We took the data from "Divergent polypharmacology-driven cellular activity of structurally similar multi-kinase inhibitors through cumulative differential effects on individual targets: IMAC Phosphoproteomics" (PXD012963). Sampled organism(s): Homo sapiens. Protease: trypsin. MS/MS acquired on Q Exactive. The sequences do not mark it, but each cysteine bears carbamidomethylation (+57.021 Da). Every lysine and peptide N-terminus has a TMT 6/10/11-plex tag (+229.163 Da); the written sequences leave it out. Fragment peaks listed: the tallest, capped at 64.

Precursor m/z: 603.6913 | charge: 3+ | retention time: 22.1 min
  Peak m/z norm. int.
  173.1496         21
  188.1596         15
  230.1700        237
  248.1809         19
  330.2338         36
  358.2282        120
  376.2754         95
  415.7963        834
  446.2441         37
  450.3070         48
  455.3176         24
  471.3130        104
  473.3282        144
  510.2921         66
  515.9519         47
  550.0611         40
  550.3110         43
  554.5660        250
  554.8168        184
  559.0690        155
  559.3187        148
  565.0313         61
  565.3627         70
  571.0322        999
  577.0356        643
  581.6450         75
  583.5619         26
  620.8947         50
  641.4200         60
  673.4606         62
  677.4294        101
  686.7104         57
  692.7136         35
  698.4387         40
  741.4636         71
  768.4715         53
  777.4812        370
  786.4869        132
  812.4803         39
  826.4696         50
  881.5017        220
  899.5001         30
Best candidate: QLVAGNS[Phospho]PKK
Posterior probability: 0.98
Other contenders: none
Theoretical neutral mass: 1808.0530 Da
Error: -0.5 ppm
Intensity explained: 51%
Backbone bonds with an ion: 7 of 9
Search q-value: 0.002
Taxon: Homo sapiens
Neutral mass: 1808.052 Da
Matched peaks: cleaved tag = 230.1700, a1 = 330.2338, b1 = 358.2282, y1 = 376.2754, y3²⁺ = 415.7963, y4-H3PO4²⁺ = 450.3070, int PK = 455.3176, b2 = 471.3130, p-H3PO4³⁺ = 571.0322, y8-H3PO4²⁺ = 620.8947, b4 = 641.4200, y9-H3PO4²⁺ = 677.4294, b5 = 698.4387, b6 = 812.4803, b7-H3PO4 = 881.5017